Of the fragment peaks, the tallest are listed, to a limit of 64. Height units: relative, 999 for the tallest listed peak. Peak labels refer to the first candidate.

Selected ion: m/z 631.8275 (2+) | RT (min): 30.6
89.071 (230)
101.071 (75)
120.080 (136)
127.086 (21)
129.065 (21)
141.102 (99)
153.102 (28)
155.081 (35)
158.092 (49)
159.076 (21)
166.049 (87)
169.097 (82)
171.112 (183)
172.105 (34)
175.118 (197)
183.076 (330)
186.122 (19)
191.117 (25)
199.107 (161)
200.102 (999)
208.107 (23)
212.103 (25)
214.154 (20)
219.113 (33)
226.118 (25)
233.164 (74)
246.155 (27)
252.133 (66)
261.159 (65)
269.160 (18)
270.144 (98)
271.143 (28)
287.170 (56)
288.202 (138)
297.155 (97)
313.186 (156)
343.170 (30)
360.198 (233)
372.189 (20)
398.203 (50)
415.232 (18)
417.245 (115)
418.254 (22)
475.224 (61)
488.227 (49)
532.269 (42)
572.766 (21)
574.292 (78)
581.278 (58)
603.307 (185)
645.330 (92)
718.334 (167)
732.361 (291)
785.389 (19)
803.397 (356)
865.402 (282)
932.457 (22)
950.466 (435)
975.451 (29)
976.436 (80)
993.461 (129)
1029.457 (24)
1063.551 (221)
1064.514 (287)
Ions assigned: Q immonium = 101.071; F immonium = 120.080; y1-NH3 = 158.092; int. AS = 159.076; int. AV = 171.112; a2 = 172.105; y1 = 175.118; b2-NH3 = 183.076; int. FA-CO = 191.117; b2 = 200.102; int. FA = 219.113; int. IF-CO = 233.164; y2 = 246.155; int. IF = 261.159; b3 = 313.186; y3-NH3 = 343.170; y3 = 360.198; y4 = 475.224; y5 = 574.292; y6 = 645.330; y7 = 732.361; y8-H2O = 785.389; y8 = 803.397; y9-H2O = 932.457; y9 = 950.466; y10 = 1063.551
Candidates:
#1 AQIFASAVDNAR, 99%
Mods: none
Theoretical neutral mass: 1261.6415 Da
Precursor error: -0.8 ppm
Intensity explained: 59%
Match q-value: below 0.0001
Neutral mass: 1261.640 Da
Order not shown by the fragments: A1-Q2

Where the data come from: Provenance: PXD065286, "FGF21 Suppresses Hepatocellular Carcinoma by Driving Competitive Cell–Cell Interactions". Sampled organism(s): Canis lupus familiaris. Sample details: strain: MDCK; material: cells; genotype: FLAG-tagged ASK1 stable expression with tetracycline-inducible Scrib shRNA; extract: biotin switch, anti-FLAG immunoprecipitation of ASK1, trypsin digest. Enzymatic digestion was performed using trypsin. Instrument used: Q Exactive.